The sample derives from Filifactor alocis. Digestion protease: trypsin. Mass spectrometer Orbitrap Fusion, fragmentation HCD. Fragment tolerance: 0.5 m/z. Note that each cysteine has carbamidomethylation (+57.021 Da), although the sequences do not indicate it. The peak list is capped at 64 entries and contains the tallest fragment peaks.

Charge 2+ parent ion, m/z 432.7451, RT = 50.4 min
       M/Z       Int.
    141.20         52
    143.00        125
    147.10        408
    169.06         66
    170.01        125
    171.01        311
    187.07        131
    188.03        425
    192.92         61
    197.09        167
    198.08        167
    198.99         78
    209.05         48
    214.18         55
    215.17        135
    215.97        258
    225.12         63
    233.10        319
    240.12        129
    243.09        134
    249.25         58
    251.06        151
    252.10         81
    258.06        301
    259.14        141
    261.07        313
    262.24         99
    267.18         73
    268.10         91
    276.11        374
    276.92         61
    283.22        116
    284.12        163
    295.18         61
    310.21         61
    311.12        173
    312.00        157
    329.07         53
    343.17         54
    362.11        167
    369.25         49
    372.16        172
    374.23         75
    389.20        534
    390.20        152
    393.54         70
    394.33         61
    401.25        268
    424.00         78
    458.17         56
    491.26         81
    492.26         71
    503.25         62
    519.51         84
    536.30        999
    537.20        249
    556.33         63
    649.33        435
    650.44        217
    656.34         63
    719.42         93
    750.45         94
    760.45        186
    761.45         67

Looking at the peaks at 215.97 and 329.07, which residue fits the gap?
Taking the difference yields 113.10, in agreement with leucine or isoleucine (L/I), residue mass 113.08.

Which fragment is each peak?
147.10 -> y1 | 188.03 -> a2 | 198.08 -> b2-H2O | 215.97 -> b2 | 258.06 -> y2-H2O | 276.11 -> y2 | 311.12 -> b3-H2O | 329.07 -> b3 | 372.16 -> y3-NH3 | 389.20 -> y3 | 390.20 -> y3 isotope | 458.17 -> b4-H2O | 536.30 -> y4 | 537.20 -> y4 isotope | 649.33 -> y5 | 650.44 -> y5 isotope | 750.45 -> y6

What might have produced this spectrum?
NTLFLEK
Reliability: 99%
Runners-up: none found

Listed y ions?
y1, y2, y3, y4, y5 and y6.